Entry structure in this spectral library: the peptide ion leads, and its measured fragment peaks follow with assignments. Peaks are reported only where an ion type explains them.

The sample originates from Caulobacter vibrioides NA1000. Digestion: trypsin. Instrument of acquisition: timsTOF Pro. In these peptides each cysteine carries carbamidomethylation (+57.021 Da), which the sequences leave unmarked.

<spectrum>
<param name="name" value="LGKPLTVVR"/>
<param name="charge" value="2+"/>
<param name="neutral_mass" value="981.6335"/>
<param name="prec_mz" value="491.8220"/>
<masses>312.191 342.720 346.222 397.766 398.265 435.278 474.311 483.312 587.384 684.438 812.535 869.567 982.638</masses>
<heights>5.3 3.8 1.4 1.6 1.8 2.4 2.4 2.6 9.5 100.0 13.3 2.2 32.2</heights>
<label>"int PLT" "y6^2" "b7-H2O^2" "y7-H2O^2" "y7-NH3^2" "y8^2" "y4" "precursor-NH3^2" "y5" "y6" "y7" "y8" "precursor"</label>
</spectrum>
Est. probability: 0.90
Not ruled out: LGKPLVTVR (prob. 0.05)

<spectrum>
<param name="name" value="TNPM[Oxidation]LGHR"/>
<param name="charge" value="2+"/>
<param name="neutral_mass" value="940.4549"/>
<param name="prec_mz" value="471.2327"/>
<masses>369.197 420.710 439.231 482.283 565.315 629.314 662.372 709.352 726.368</masses>
<heights>15.7 2.9 3.2 21.1 26.0 9.4 53.8 8.2 100.0</heights>
<label>"y3" "y7^2" "precursor-CH4SO^2" "y4" "y5-CH4SO" "y5" "y6-CH4SO" "y6-NH3" "y6"</label>
</spectrum>
Est. probability: 0.99

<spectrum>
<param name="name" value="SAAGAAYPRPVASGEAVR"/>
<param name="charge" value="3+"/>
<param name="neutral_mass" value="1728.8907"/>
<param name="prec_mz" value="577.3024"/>
<masses>229.126 287.133 340.163 358.168 411.199 429.207 531.286 561.314 571.292 618.315 642.839 651.357 686.868 689.348 786.417 1138.626 1443.766 1500.790</masses>
<heights>5.3 4.7 5.7 5.1 4.1 8.7 5.3 4.3 5.4 6.0 6.8 41.6 56.7 4.9 100.0 79.6 55.8 87.2</heights>
<label>"y4-NH3^2" "b4" "b5-H2O" "b5" "b6-H2O" "b6" "y5" "y11-NH3^2" "precursor-H2O^3" "y6" "y12-NH3^2" "y12^2" "y13^2" "y7" "y16^2" "y11" "y14" "y15"</label>
</spectrum>
Est. probability: 0.99

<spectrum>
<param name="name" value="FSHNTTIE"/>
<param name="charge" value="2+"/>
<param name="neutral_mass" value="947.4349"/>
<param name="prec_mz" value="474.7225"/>
<masses>261.143 285.125 317.142 339.140 354.155 372.164 440.184 468.194 486.211 559.256 569.239 587.255 660.308 670.294 671.286 688.303 783.380 801.382</masses>
<heights>5.3 8.0 8.7 12.6 13.8 19.7 6.6 7.1 17.2 5.9 8.7 38.6 38.5 100.0 8.9 61.6 10.9 6.5</heights>
<label>"y2" "b5-H2O^2" "int NTT" "int SHN" "b3-H2O" "b3" "int SHNT" "b4-H2O" "b4" "a5" "b5-H2O" "b5" "a6" "b6-H2O" "b6-NH3" "b6" "b7-H2O" "b7"</label>
</spectrum>
Est. probability: 0.95

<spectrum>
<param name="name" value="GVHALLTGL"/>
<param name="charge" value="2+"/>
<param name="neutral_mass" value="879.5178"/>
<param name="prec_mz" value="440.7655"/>
<masses>294.152 322.188 365.193 435.271 450.284 478.276 591.362 674.400 692.403 731.409 749.428</masses>
<heights>29.8 20.0 100.0 20.8 18.8 40.8 14.5 8.2 14.5 22.7 12.9</heights>
<label>"b3" "int HAL" "b4" "int HALL" "a5" "b5" "b6" "b7-H2O" "b7" "b8-H2O" "b8"</label>
</spectrum>
Est. probability: 0.98